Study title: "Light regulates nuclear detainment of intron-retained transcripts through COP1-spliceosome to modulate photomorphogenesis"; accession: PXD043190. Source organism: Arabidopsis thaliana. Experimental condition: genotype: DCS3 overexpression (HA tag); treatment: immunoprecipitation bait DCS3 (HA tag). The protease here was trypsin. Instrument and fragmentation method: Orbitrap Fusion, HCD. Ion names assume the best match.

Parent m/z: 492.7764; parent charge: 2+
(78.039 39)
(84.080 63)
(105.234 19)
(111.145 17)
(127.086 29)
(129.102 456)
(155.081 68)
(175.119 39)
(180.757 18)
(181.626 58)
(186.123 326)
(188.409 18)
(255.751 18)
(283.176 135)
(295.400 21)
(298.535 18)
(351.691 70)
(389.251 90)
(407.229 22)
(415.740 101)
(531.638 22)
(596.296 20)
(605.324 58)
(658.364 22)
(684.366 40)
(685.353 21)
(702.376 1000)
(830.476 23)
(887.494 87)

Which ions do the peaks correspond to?
175.119 = y1 +R, 389.251 = y3 +LT, 605.324 = y5 +TD, 702.376 = y6 +P, 351.691 = y6^2+, 830.476 = y7 +K, 415.740 = y7^2+, 887.494 = y8 +G, 155.081 = b2 +PG, 283.176 = b3 +K, 596.296 = b6 +PTD, 684.366 = y6-H2O, 685.353 = y6-NH3, 407.229 = y7-NH3^2+, 127.086 = a2, 186.123 = internal GK, 84.080 = imm. K-NH3

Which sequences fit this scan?
* PGKPTDLTR (prob. 99%)

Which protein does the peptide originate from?
Clathrin light chain 2 (CLC2, O04209), residues 204 to 212; number of other genes with the same peptide: 1.